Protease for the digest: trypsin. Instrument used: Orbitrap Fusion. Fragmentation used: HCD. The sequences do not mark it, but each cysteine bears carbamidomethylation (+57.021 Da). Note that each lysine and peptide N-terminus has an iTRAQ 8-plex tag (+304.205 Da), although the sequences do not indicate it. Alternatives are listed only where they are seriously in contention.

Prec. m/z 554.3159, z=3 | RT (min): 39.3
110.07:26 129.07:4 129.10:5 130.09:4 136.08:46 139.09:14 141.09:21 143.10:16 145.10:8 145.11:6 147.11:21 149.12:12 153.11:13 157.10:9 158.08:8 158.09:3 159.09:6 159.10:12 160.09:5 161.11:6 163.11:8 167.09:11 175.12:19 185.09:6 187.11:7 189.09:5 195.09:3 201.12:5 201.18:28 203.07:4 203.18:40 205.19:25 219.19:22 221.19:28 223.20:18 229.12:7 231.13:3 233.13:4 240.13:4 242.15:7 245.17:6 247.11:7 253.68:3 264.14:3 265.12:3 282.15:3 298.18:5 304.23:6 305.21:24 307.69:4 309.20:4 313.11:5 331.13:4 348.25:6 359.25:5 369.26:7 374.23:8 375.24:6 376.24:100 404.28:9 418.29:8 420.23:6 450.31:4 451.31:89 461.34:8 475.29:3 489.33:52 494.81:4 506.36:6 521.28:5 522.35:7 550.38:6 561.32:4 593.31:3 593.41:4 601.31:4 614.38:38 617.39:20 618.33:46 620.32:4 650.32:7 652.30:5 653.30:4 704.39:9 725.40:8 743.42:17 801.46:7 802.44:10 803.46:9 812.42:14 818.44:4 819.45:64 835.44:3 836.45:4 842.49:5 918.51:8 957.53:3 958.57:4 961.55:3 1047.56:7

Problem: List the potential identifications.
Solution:
1. ALQSDVEYK, probability 99%

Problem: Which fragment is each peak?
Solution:
136.08,Y immonium
307.69,y2++
348.25,a1
376.24,b1
451.31,y1
489.33,b2
614.38,y2
617.39,b3
725.40,y3-H2O
743.42,y3
819.45,b5
842.49,y4
918.51,b6
1047.56,b7